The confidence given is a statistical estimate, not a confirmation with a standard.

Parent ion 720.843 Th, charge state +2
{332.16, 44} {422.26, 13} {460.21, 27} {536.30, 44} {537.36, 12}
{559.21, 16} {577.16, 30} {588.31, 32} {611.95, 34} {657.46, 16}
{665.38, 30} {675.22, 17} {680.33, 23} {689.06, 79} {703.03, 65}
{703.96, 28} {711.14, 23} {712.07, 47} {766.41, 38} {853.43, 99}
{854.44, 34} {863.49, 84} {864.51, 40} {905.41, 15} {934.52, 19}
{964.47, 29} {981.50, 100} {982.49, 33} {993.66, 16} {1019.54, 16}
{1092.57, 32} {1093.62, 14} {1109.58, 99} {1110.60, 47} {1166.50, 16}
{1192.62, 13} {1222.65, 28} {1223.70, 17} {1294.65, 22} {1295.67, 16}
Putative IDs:
1. M[+15.9949]ALQQSTENFQK | 0.99
PTMs: oxidation on M1
Chemical formula: C60H97N17O22S
Calculated monoisotopic mass: 1439.6715 Da
Intensity explained: 65%
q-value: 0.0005
Fragment matches: 981.50: y8+ | 853.43: y7+ | 1109.58: y9+ | 712.07: parent-H2O++ | 1110.60: y9+ iso1 | 536.30: y4+ | 332.16: b3+ | 766.41: y6+ | 611.95: y10++ | 854.44: y7+ iso1 | 982.49: y8+ iso1 | 588.31: b5+ | 665.38: y5+ | 964.47: y8-NH3+ | 1222.65: y10+ | 460.21: b4+ | 1294.65: b11+ | 675.22: b6+ | 1223.70: y10+ iso1 | 1295.67: b11+ iso1 | 1166.50: b10+ | 1019.54: b9+ | 905.41: b8+ | 422.26: y3+ | 537.36: y4+ iso1

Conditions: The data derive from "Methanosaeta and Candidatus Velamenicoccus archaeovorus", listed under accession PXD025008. Conditions of this sample: run type: fraction series; organism: Methanosaeta and Candidatus Velamenicoccus archaeovorus (enrichment culture); material: cells; medium: methanogenic medium with limonene as carbon source; fraction: gel slice 02. Enzyme: trypsin. Which instrument and fragmentation? LTQ Orbitrap Velos and CID. Fragments were measured at unit resolution, so match them within 0.5 m/z.